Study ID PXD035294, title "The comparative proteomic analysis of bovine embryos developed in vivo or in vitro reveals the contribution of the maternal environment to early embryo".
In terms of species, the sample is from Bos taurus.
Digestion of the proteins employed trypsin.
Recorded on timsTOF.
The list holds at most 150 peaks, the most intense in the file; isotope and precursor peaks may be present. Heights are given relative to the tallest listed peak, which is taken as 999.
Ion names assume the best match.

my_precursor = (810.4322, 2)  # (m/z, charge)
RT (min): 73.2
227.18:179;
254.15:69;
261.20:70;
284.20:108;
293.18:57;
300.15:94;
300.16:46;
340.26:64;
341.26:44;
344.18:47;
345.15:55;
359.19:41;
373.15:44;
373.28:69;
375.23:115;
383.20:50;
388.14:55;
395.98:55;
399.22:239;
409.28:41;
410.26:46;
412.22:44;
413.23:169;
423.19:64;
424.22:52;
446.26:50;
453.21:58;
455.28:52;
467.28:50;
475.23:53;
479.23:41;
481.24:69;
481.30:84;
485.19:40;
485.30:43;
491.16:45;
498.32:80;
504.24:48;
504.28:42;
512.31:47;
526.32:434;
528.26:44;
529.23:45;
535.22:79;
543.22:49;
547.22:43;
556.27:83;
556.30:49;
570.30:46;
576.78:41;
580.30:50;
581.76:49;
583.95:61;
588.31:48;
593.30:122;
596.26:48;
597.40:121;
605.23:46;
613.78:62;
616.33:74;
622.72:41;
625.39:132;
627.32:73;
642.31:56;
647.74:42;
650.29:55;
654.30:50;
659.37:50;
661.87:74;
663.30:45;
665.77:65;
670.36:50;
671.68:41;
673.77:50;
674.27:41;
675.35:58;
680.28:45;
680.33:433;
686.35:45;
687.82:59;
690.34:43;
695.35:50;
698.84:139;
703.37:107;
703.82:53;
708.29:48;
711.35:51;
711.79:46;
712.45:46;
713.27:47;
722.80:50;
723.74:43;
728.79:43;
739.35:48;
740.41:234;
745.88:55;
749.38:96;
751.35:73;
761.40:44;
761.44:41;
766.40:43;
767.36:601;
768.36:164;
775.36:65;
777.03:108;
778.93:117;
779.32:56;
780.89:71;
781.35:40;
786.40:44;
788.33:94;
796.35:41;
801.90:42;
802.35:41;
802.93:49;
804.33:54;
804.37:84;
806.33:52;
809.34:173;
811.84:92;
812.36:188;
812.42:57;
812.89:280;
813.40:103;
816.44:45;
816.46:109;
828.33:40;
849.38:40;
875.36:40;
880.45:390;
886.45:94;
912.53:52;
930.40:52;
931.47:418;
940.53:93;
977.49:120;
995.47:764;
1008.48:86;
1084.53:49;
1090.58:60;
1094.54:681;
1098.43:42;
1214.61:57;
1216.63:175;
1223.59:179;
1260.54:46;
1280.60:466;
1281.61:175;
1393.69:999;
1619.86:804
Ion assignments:
375.23 y3 +SIR
446.26 y4 +A
593.30 y5 +M(+15.99)
680.33 y6 +S
767.36 y7 +S
880.45 y8 +L
995.47 y9 +D
1094.54 y10 +V
1223.59 y11 +E
1280.60 y12 +G
1393.69 y13 +L
227.18 b2 +LL
340.26 b3 +L
526.32 b5 +GE
625.39 b6 +V
740.41 b7 +D
940.53 b9 +LS
616.33 y6-CH4SO
663.30 y6-NH3
703.37 y7-CH4SO
931.47 y9-CH4SO
498.32 a5
912.53 a9
1619.86 precursor
284.20 internal LLG
300.15 internal LGE
399.22 internal LGEV
413.23 internal LLGE
1281.61 y12 isotope
Candidate peptides:
1) LLLGEVDLSSM(+15.99)ASIR | 99%
Chemical formula: C69H122N18O24S | Mass error: -6.3 ppm | Share of listed intensity explained: 52% | Bonds covered: 11 of 14 | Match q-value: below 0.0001 | Protein: Uncharacterized LOC507942 (MGC152281, A0A3Q1LUA6) | Residues: 102-116 | Taxon: Bos taurus | Measured neutral mass: 1618.850 Da | Residues whose order the peaks leave open: S13-R15